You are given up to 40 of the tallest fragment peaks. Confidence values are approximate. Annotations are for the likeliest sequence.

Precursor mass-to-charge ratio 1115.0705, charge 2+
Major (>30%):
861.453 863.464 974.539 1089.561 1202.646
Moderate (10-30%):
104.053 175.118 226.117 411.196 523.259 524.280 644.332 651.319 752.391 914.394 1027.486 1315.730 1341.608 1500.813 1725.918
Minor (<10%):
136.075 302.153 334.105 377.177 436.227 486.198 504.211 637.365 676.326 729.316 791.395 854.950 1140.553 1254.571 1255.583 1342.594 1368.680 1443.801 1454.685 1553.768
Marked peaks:
  175.118 y1 +R
  436.227 y3 +NF
  523.259 y4 +S
  651.319 y5 +Q
  861.453 y7 +PI
  974.539 y8 +L
  1089.561 y9 +D
  1202.646 y10 +I
  1315.730 y11 +I
  1443.801 y12 +Q
  1500.813 y13 +G
  1725.918 y15 +PQ
  863.464 y15^2+
  302.153 b3 +GLM
  504.211 b5 +SD
  729.316 b7 +PQ
  914.394 b9 +GQ
  1027.486 b10 +I
  1140.553 b11 +I
  1255.583 b12 +D
  1368.680 b13 +L
  854.950 y15-NH3^2+
  486.198 b5-H2O
  226.117 internal PQ
  334.105 internal MSD
  411.196 internal PQGQ
  524.280 internal PQGQI
  637.365 internal PQGQII
  104.053 imm M
Sequence: GLMSDPQGQIIDLPIQSNFR
Confidence: almost certain
PTMs: none
Elemental formula: C97H157N27O31S
Theoretical neutral mass: 2228.1260 Da
Explained intensity: 85%
Bond coverage: 13 of 19
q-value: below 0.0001
Protein: DNA-directed RNA polymerase subunit beta'' (rpoC2, P06274)
Precursor neutral mass: 2228.126 Da
Residues whose order the peaks leave open: G1-M3, S4-D5, P6-Q7, P14-I15, N18-F19

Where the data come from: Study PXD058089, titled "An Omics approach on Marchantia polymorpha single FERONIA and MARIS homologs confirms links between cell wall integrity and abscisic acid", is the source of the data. In terms of species, the sample is from Marchantia polymorpha. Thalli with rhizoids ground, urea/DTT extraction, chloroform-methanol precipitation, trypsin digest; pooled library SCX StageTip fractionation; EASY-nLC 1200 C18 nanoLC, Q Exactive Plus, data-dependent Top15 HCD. Conditions of this sample: run type: fraction series; material: thallus with rhizoids; pooled conditions: Tak-1, Tak-2, Mpfer-1, Mpmri-1; extract: strong cation exchange fractionation; fraction: SCX fraction 8. The proteins had been digested by trypsin. Which instrument and fragmentation? Q Exactive Plus and HCD.